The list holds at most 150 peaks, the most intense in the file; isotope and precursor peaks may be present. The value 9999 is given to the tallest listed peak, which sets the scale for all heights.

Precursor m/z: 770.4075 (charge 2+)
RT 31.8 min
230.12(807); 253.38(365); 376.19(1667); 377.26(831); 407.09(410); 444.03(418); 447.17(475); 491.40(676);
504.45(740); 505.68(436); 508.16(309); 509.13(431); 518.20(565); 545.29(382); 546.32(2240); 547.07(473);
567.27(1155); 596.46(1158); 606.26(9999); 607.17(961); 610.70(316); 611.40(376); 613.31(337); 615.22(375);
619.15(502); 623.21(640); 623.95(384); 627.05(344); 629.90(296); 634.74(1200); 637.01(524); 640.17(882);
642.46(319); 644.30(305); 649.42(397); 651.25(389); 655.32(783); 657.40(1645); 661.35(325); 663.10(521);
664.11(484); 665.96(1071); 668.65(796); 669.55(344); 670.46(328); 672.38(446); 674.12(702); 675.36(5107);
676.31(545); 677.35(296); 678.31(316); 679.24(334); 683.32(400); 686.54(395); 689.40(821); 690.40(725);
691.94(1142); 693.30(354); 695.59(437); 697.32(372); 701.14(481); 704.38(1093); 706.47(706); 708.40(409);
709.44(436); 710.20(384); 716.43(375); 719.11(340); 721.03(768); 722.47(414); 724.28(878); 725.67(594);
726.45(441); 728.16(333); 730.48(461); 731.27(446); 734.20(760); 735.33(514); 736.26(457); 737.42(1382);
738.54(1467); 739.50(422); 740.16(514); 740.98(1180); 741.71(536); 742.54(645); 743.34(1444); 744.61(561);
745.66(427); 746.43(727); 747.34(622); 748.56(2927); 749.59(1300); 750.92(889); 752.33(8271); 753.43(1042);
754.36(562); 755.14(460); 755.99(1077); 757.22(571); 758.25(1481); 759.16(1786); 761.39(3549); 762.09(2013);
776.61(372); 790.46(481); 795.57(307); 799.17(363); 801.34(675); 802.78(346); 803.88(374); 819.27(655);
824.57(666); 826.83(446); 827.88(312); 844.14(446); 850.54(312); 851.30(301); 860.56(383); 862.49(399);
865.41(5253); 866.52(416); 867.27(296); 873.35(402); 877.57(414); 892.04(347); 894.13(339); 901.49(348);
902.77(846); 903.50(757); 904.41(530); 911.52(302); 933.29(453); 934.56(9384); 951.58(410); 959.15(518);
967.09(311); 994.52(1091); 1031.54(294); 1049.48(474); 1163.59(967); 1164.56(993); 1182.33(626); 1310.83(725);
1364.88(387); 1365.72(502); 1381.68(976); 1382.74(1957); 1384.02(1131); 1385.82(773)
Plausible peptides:
* [TMT6plex]-FNDGSDEK[Acetyl]K[TMT6plex] (confidence 0.99)
Modifications: a TMT 6/10/11-plex tag on the N-terminus, acetylation on K8 and a TMT 6/10/11-plex tag on K9; Formula: C61[13C]8H108N14[15N]2O23; Matched intensity: 33%; Cleavages seen: 7 of 8; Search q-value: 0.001; From protein: ATP synthase F(1) complex subunit alpha, mitochondrial (ATP5F1A, P25705); Location: 232-240; Taxon: Homo sapiens; Measured neutral mass: 1538.800 Da
Identified fragments: b3 (606.26); y6 (934.56); b6 (865.41); y3 (675.36); precursor-H2O 2+ (761.39); y2 (546.32); y1 (376.19); y3-H2O (657.40); b7 (994.52); b8 (1164.56); y8 (1163.59); b3 iso1 (607.17); y3 iso1 (676.31); y4 (790.46); y7 (1049.48); b6 iso1 (866.52)

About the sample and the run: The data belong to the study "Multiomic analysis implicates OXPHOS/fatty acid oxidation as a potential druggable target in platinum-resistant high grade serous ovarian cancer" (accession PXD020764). The sample under study is from Homo sapiens. Sample conditions: material: cells; health: high grade serous ovarian cancer; extract: acetyl-lysine peptide enrichment (acetylome); multiplexed conditions: cell line pairs (platinum-sensitive and resistant), carboplatin 8 h, 24 h or vehicle, plus bridge channel. Proteins were subjected to digestion with trypsin. Spectra from Orbitrap Fusion, fragmentation method CID. The fragment scans are low resolution (about ±0.5 m/z).